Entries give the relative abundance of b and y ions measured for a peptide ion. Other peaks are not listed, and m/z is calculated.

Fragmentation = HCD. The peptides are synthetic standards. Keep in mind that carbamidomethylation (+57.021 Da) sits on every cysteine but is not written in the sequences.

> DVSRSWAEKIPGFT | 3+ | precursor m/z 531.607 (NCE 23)
mz=120.0655 rel_int=65 annotation=y1
mz=215.1026 rel_int=18 annotation=b2
mz=267.1339 rel_int=7 annotation=y2
mz=324.1554 rel_int=1 annotation=y3
mz=366.1772 rel_int=4 annotation=b6 2+
mz=396.2185 rel_int=1 annotation=y7 2+
mz=401.6957 rel_int=6 annotation=b7 2+
mz=421.2082 rel_int=14 annotation=y4
mz=431.7371 rel_int=3 annotation=y8 2+
mz=458.2358 rel_int=2 annotation=b4
mz=466.2170 rel_int=1 annotation=b8 2+
mz=524.7767 rel_int=1 annotation=y9 2+
mz=530.2645 rel_int=1 annotation=b9 2+
mz=534.2922 rel_int=1 annotation=y5
mz=545.2678 rel_int=2 annotation=b5
mz=586.8066 rel_int=17 annotation=b10 2+
mz=635.3329 rel_int=2 annotation=b11 2+
mz=646.3433 rel_int=2 annotation=y11 2+
mz=662.3872 rel_int=4 annotation=y6
mz=663.8437 rel_int=44 annotation=b12 2+
mz=689.8593 rel_int=89 annotation=y12 2+
mz=731.3471 rel_int=8 annotation=b6
mz=737.3779 rel_int=100 annotation=b13 2+
mz=739.3936 rel_int=1 annotation=y13 2+
mz=791.4298 rel_int=7 annotation=y7
mz=802.3842 rel_int=7 annotation=b7
mz=862.4669 rel_int=5 annotation=y8
mz=931.4268 rel_int=7 annotation=b8
mz=1059.5217 rel_int=1 annotation=b9
mz=1172.6058 rel_int=1 annotation=b10

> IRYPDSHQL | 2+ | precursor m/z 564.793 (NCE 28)
mz=132.1019 rel_int=3 annotation=y1
mz=260.1605 rel_int=16 annotation=y2
mz=270.1924 rel_int=5 annotation=b2
mz=397.2194 rel_int=5 annotation=y3
mz=433.2558 rel_int=5 annotation=b3
mz=435.2169 rel_int=28 annotation=b7 2+
mz=484.2514 rel_int=17 annotation=y4
mz=499.2462 rel_int=100 annotation=b8 2+
mz=508.2514 rel_int=33 annotation=y8 2+
mz=645.3355 rel_int=48 annotation=b5
mz=696.3311 rel_int=3 annotation=y6
mz=732.3675 rel_int=17 annotation=b6
mz=859.3945 rel_int=6 annotation=y7
mz=869.4265 rel_int=64 annotation=b7
mz=1015.4955 rel_int=2 annotation=y8

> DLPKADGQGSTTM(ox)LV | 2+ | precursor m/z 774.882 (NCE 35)
mz=118.0863 rel_int=10 annotation=y1
mz=229.1183 rel_int=100 annotation=b2
mz=231.1703 rel_int=72 annotation=y2
mz=378.2057 rel_int=25 annotation=y3
mz=413.2087 rel_int=12 annotation=b8 2+
mz=441.7194 rel_int=22 annotation=b9 2+
mz=485.2354 rel_int=18 annotation=b10 2+
mz=525.3031 rel_int=23 annotation=b5
mz=640.3301 rel_int=21 annotation=b6
mz=697.3515 rel_int=9 annotation=b7
mz=717.3689 rel_int=30 annotation=y14 2+
mz=825.4101 rel_int=28 annotation=b8
mz=882.4316 rel_int=37 annotation=b9
mz=969.4636 rel_int=18 annotation=b10
mz=1171.5590 rel_int=9 annotation=b12

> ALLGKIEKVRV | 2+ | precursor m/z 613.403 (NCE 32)
mz=185.1284 rel_int=64 annotation=b2
mz=274.1874 rel_int=9 annotation=y2
mz=298.2125 rel_int=12 annotation=b3
mz=436.2898 rel_int=13 annotation=y7 2+
mz=464.8005 rel_int=48 annotation=y8 2+
mz=501.3507 rel_int=19 annotation=y4
mz=521.3426 rel_int=87 annotation=y9 2+
mz=577.8846 rel_int=16 annotation=y10 2+
mz=596.4130 rel_int=14 annotation=b6
mz=630.3933 rel_int=53 annotation=y5
mz=743.4774 rel_int=87 annotation=y6
mz=871.5724 rel_int=23 annotation=y7
mz=928.5938 rel_int=100 annotation=y8
mz=1041.6779 rel_int=61 annotation=y9

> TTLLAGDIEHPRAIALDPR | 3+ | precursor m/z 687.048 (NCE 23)
mz=203.1026 rel_int=3 annotation=b2
mz=272.1717 rel_int=82 annotation=y2
mz=316.1867 rel_int=6 annotation=b3
mz=429.2708 rel_int=4 annotation=b4
mz=500.3079 rel_int=2 annotation=b5
mz=504.8011 rel_int=2 annotation=y9 2+
mz=573.3306 rel_int=2 annotation=y10 2+
mz=637.8518 rel_int=1 annotation=y11 2+
mz=672.3563 rel_int=1 annotation=b7
mz=694.3939 rel_int=2 annotation=y12 2+
mz=751.9073 rel_int=1 annotation=y13 2+
mz=780.4181 rel_int=17 annotation=y14 2+
mz=780.4307 rel_int=17 annotation=b15 2+
mz=815.9366 rel_int=23 annotation=y15 2+
mz=872.4786 rel_int=13 annotation=y16 2+
mz=894.4861 rel_int=100 annotation=b17 2+
mz=914.4829 rel_int=1 annotation=b9
mz=929.0207 rel_int=6 annotation=y17 2+
mz=1051.5419 rel_int=2 annotation=b10

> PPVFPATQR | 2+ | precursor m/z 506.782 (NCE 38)
mz=175.1190 rel_int=55 annotation=y1
mz=195.1128 rel_int=11 annotation=b2
mz=286.6612 rel_int=15 annotation=y5 2+
mz=294.1812 rel_int=18 annotation=b3
mz=360.1954 rel_int=31 annotation=y6 2+
mz=441.2496 rel_int=15 annotation=b4
mz=458.2560 rel_int=8 annotation=y8 2+
mz=572.3151 rel_int=100 annotation=y5
mz=719.3835 rel_int=90 annotation=y6
mz=818.4519 rel_int=34 annotation=y7
mz=915.5047 rel_int=72 annotation=y8

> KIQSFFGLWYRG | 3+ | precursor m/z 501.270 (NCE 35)
mz=232.1404 rel_int=6 annotation=y2
mz=242.1863 rel_int=9 annotation=b2
mz=291.1452 rel_int=4 annotation=y4 2+
mz=370.2449 rel_int=4 annotation=b3
mz=395.2037 rel_int=49 annotation=y3
mz=457.2769 rel_int=8 annotation=b4
mz=581.2831 rel_int=100 annotation=y4
mz=604.3453 rel_int=26 annotation=b5
mz=694.3671 rel_int=17 annotation=y5
mz=751.3886 rel_int=42 annotation=y6
mz=808.4352 rel_int=20 annotation=b7
mz=898.4570 rel_int=8 annotation=y7
mz=921.5193 rel_int=5 annotation=b8

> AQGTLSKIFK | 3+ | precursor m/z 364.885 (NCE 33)
mz=147.1128 rel_int=85 annotation=y1
mz=200.1030 rel_int=17 annotation=b2
mz=294.1812 rel_int=100 annotation=y2
mz=311.6998 rel_int=9 annotation=y5 2+
mz=368.2418 rel_int=10 annotation=y6 2+
mz=407.2653 rel_int=39 annotation=y3
mz=418.7657 rel_int=5 annotation=y7 2+
mz=447.2764 rel_int=4 annotation=y8 2+
mz=535.3602 rel_int=23 annotation=y4
mz=622.3923 rel_int=94 annotation=y5
mz=735.4763 rel_int=32 annotation=y6
mz=836.5240 rel_int=2 annotation=y7
mz=893.5455 rel_int=2 annotation=y8

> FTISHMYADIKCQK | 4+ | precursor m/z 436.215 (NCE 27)
mz=147.1128 rel_int=8 annotation=y1
mz=249.1234 rel_int=14 annotation=b2
mz=275.1714 rel_int=2 annotation=y2
mz=282.1521 rel_int=5 annotation=y4 2+
mz=338.6942 rel_int=100 annotation=y5 2+
mz=362.2074 rel_int=2 annotation=b3
mz=431.7262 rel_int=2 annotation=y7 2+
mz=431.8741 rel_int=12 annotation=y10 3+
mz=435.2020 rel_int=19 annotation=y3
mz=460.8848 rel_int=25 annotation=y11 3+
mz=498.5795 rel_int=38 annotation=y12 3+
mz=513.2579 rel_int=8 annotation=y8 2+
mz=532.2621 rel_int=48 annotation=y13 3+
mz=563.2970 rel_int=18 annotation=y4
mz=578.7781 rel_int=14 annotation=y9 2+
mz=647.3076 rel_int=13 annotation=y10 2+
mz=676.3810 rel_int=2 annotation=y5
mz=690.8235 rel_int=51 annotation=y11 2+
mz=791.4080 rel_int=5 annotation=y6
mz=862.4451 rel_int=2 annotation=y7
mz=1025.5084 rel_int=4 annotation=y8
mz=1156.5490 rel_int=3 annotation=y9

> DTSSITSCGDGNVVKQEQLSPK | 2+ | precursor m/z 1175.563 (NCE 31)
mz=147.1128 rel_int=14 annotation=y1
mz=217.0819 rel_int=16 annotation=b2
mz=244.1656 rel_int=100 annotation=y2
mz=304.1139 rel_int=6 annotation=b3
mz=331.1976 rel_int=71 annotation=y3
mz=391.1460 rel_int=20 annotation=b4
mz=444.2816 rel_int=12 annotation=y4
mz=504.2300 rel_int=12 annotation=b5
mz=572.3402 rel_int=21 annotation=y5
mz=605.2777 rel_int=18 annotation=b6
mz=663.8724 rel_int=8 annotation=y12 2+
mz=701.3828 rel_int=17 annotation=y6
mz=829.4414 rel_int=30 annotation=y7
mz=829.9120 rel_int=15 annotation=y15 2+
mz=873.4280 rel_int=26 annotation=y16 2+
mz=923.9518 rel_int=41 annotation=y17 2+
mz=957.5364 rel_int=48 annotation=y8
mz=980.4938 rel_int=17 annotation=y18 2+
mz=1010.4680 rel_int=6 annotation=b19 2+
mz=1024.0099 rel_int=9 annotation=y19 2+
mz=1056.6047 rel_int=35 annotation=y9
mz=1067.5259 rel_int=13 annotation=y20 2+
mz=1118.0497 rel_int=18 annotation=y21 2+
mz=1155.6732 rel_int=13 annotation=y10
mz=1294.5216 rel_int=11 annotation=b13
mz=1326.7375 rel_int=54 annotation=y12
mz=1441.7645 rel_int=8 annotation=y13
mz=1498.7860 rel_int=26 annotation=y14
mz=1658.8167 rel_int=24 annotation=y15
mz=1745.8486 rel_int=28 annotation=y16
mz=1846.8964 rel_int=35 annotation=y17